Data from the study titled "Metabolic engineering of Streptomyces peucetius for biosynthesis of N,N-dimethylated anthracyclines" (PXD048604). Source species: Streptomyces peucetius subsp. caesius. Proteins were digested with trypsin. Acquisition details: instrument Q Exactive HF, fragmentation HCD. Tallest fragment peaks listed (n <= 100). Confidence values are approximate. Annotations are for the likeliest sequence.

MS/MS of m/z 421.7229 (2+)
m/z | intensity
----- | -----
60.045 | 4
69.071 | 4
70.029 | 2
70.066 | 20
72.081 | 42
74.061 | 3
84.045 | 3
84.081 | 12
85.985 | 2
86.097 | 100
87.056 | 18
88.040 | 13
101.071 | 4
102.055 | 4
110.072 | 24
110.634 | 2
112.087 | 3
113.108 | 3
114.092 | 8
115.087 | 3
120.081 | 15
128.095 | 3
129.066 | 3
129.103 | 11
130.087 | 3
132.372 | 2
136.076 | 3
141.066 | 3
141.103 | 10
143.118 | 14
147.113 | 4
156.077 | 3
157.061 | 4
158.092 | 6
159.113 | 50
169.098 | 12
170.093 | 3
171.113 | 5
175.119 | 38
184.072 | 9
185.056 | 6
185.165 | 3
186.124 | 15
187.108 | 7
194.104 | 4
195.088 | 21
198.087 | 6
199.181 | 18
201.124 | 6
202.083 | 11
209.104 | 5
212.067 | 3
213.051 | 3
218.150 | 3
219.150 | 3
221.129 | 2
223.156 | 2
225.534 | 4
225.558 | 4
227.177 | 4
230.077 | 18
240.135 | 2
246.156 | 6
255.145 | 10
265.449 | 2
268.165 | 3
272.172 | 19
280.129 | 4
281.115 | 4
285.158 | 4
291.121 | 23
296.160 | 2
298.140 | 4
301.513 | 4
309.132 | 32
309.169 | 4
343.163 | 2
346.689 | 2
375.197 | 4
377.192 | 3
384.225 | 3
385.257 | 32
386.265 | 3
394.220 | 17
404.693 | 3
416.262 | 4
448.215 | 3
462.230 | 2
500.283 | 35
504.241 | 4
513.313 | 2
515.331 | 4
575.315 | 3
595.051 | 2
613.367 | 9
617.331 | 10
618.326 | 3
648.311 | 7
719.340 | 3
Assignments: 175.119 (y1 +R), 272.172 (y2 +P), 385.257 (y3 +L), 500.283 (y4 +D), 613.367 (y5 +I), 230.077 (b2 +ND), 343.163 (b3 +I), 158.092 (y1-NH3), 255.145 (y2-NH3), 212.067 (b2-H2O), 213.051 (b2-NH3), 87.056 (a1), 202.083 (a2), 70.066 (immonium P), 86.097 (immonium L/I), 88.040 (immonium D), 112.087 (immonium R-NH3)
Top candidate: NDIDLPR
Reliability: confident, 99%
Molecular formula: C35H59N11O13
Calculated monoisotopic mass: 841.4294 Da
Neutral mass: 841.431 Da
Order not shown by the fragments: N1-D2